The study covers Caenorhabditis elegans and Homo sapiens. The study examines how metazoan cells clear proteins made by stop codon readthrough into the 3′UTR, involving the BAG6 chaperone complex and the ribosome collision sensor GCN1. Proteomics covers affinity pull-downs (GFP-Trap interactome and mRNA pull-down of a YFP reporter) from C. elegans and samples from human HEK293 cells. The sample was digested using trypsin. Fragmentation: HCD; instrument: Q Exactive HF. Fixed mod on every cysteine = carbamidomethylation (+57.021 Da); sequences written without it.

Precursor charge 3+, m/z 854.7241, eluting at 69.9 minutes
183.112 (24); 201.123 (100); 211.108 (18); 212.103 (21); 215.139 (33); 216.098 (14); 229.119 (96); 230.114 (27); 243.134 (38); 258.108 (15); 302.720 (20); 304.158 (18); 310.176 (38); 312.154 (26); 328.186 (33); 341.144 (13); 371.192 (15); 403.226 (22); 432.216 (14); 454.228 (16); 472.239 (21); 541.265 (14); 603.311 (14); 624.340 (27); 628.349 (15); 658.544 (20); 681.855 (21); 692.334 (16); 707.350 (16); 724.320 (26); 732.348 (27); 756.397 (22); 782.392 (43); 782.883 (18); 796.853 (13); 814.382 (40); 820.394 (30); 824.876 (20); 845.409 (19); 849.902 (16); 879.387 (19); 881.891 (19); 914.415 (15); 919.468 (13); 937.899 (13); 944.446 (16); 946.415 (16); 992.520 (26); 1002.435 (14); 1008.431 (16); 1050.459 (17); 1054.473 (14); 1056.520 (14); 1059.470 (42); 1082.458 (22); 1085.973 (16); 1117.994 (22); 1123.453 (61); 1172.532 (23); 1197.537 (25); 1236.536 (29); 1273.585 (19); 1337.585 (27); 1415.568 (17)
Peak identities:
mz,ion
304.16,y2
432.22,y3
692.33,y5
820.39,y6
919.47,y7
1056.52,y8
824.88,y13++
881.89,y14++
946.42,y15++
1082.46,y18++
1117.99,y19++
229.12,b2
328.19,b3
914.42,b9
756.40,y6-CH4SO
992.52,y8-CH4SO
937.90,y15-NH3++
211.11,b2-H2O
310.18,b3-H2O
201.12,a2
216.10,internal AGS
371.19,internal LQE
Candidate: EVVAGSQENGQDYEHVQM(ox)LQER (confidence 99%)
Mods: oxidation on M18; Elemental formula: C105H164N32O41S; Precursor mass error: +2.0 ppm; Backbone bonds with an ion: 12 of 21; From protein: Spectrin beta chain (unc-70, E0AHA7); Location: 1777-1798; Taxon: Caenorhabditis elegans